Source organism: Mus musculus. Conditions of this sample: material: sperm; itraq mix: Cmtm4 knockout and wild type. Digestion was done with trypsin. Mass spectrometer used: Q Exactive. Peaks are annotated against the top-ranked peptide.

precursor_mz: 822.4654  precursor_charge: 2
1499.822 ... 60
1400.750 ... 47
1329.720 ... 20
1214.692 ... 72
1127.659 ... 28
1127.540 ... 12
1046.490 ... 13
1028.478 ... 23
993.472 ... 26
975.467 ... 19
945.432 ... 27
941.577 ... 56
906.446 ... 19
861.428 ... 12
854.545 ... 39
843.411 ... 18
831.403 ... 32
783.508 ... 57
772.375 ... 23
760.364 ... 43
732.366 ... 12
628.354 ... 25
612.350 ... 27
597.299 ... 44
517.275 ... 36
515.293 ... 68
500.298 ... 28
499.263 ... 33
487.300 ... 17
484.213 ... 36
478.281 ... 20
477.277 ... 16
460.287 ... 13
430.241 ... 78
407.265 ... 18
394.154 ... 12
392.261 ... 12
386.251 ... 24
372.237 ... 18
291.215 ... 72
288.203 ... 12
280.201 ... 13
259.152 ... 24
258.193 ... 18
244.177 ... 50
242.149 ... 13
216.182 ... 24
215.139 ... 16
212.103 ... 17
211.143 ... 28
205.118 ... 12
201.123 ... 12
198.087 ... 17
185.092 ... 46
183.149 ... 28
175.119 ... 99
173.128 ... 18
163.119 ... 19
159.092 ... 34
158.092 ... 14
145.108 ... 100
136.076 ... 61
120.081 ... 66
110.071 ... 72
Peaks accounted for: [(175.119, "y1"), (460.287, "y4"), (783.508, "y7"), (392.261, "y7^2"), (854.545, "y8"), (941.577, "y9"), (1127.659, "y10"), (1214.692, "y11"), (1329.720, "y12"), (1400.750, "y13"), (244.177, "b1"), (430.241, "b3"), (517.275, "b4"), (861.428, "b7"), (158.092, "y1-17"), (499.263, "b4-18"), (772.375, "b6-18"), (843.411, "b7-18"), (216.182, "a1"), (159.092, "Imm-W"), (145.108, "intact tag")]
Best hit: [+144.1021]-VADSWSAPILTLAR, confident
Theoretical neutral mass: 1642.9164 Da
Error: -0.1 ppm
Share of listed intensity explained: 42%
Backbone bonds with an ion: 9 of 13
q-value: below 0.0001
Protein match: RUN and FYVE domain-containing protein 1 (Rufy1, Q8BIJ7)
Position in protein: 64-77